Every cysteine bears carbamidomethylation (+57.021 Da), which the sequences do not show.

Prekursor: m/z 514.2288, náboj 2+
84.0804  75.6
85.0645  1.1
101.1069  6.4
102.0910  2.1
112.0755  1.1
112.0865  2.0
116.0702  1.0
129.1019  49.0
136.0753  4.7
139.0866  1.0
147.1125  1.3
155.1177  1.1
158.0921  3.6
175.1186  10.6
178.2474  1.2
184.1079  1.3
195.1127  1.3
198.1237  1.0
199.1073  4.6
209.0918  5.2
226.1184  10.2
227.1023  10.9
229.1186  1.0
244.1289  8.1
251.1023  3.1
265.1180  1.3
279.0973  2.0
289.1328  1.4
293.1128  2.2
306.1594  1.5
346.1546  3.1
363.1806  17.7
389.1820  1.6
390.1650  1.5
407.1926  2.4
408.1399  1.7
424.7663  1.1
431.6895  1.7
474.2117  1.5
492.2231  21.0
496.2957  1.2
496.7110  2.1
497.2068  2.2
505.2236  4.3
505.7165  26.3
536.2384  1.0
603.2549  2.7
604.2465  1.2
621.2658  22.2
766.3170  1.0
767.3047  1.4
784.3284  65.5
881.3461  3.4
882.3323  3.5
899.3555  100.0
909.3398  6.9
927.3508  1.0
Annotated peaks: y1 at 175.12; y2 at 306.16; y3 at 363.18; y4 at 492.22; y5 at 621.27; y6 at 784.33; y7 at 899.36; b2 at 244.13; b3 at 407.19; b4 at 536.24; y1-17 at 158.09; y2-17 at 289.13; y3-17 at 346.15; y4-18 at 474.21; y5-18 at 603.25; y6-18 at 766.32; y6-17 at 767.30; y7-18 at 881.35; y7-17 at 882.33; b2-18 at 226.12; b2-17 at 227.10; b3-18 at 389.18; b3-17 at 390.17; a1 at 101.11; precursor-18^2+ at 505.22; precursor-17^2+ at 505.72; DY-28 internal at 251.10; YE-28 internal at 265.12; DY internal at 279.10; YE internal at 293.11; DYE internal at 408.14; immonium K-17 at 84.08; immonium R-17 at 112.09; immonium Y at 136.08
Best hit: KDYEEGMR (99%)
Molecular formula: C42H66N12O16S
Theoretical neutral mass: 1026.4440 Da
Share of listed intensity explained: 82%
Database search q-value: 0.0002
Peptide ends: one end was not made by the enzyme
Order not shown by the fragments: none

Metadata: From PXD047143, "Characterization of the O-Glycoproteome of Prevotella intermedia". The sample was sourced from Prevotella intermedia ATCC 25611 = DSM 20706. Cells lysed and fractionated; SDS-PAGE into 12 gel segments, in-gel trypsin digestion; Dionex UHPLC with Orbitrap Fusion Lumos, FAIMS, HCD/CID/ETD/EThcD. The proteins were cleaved with trypsin. The instrument used was Orbitrap Fusion Lumos.